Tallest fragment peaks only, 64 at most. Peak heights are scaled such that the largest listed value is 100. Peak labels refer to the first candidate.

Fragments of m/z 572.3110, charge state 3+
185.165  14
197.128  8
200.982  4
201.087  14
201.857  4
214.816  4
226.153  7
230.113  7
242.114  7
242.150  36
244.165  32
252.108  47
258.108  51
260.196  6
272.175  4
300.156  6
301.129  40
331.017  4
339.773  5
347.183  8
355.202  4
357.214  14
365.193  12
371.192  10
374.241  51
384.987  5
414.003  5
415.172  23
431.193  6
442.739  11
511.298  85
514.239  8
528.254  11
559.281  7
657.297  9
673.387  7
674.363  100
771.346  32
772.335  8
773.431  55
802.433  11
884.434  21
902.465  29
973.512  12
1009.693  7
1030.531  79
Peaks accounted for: 374.241 y3 +VQK | 773.431 y6 +RDQ | 230.113 b2 +TQ | 357.214 y3-17 | 300.156 y5-18^2+
Proposed peptides:
1) TQQTRDVLRDQVQK (toss-up, 60%)
Precursor neutral mass: 1713.911 Da

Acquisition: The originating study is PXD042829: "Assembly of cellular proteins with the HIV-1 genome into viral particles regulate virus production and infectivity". Organism(s): Homo sapiens. Proteins were proteolysed with trypsin. The data come from Q Exactive. Fragments with a clear isotope pattern were recalculated as singly charged ions.